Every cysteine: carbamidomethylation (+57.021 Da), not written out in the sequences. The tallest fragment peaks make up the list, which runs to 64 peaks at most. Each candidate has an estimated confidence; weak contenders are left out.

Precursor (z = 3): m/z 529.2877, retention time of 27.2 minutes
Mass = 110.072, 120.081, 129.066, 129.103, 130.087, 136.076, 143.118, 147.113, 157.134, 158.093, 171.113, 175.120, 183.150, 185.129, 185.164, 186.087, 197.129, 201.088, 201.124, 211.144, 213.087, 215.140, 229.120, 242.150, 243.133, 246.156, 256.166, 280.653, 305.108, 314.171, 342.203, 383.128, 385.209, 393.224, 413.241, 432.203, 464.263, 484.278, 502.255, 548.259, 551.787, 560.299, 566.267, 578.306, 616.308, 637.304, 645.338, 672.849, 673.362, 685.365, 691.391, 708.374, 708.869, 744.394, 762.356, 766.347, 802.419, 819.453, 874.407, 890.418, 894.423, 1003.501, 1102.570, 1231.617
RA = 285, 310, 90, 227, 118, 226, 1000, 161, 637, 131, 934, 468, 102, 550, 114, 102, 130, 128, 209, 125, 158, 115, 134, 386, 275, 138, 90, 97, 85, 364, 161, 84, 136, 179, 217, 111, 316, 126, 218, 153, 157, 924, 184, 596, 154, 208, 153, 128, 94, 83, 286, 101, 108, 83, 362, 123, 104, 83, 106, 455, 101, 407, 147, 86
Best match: VAALEVIQSDPCRK, firm
Modified residues: only the fixed ones
Formula: C67H116N20O22S
Theoretical neutral mass: 1584.8294 Da
Source protein: Apolipophorins (Q9U943)
Interpreted peaks: 129.103: y1-H2O | 130.087: y1-NH3 | 143.118: a2 | 147.113: y1 | 157.134: int(AL-CO) | 171.113: b2 | 185.129: int(AL) | 201.124: int(EV-CO) | 213.087: int(DP) | 215.140: int(LE-CO) | 229.120: int(EV) | 242.150: b3 | 243.133: int(LE) | 256.166: int(AAL) | 280.653: y4(2+) | 314.171: int(ALE) | 342.203: int(LEV) | 385.209: int(AALE) | 413.241: int(ALEV) | 484.278: b5 | 502.255: y8(2+) | 551.787: y9(2+) | 560.299: y4 | 616.308: y10(2+) | 672.849: y11(2+) | 708.374: y12(2+) | 708.869: y12(2+) 13C | 762.356: y6 | 890.418: y7 | 1003.501: y8 | 1102.570: y9 | 1231.617: y10

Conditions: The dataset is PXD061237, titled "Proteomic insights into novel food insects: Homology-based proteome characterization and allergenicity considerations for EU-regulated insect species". Conditions of this sample: material: dried whole insect powder. Proteolytic enzyme: trypsin. Tandem mass spectra were obtained on Q Exactive HF.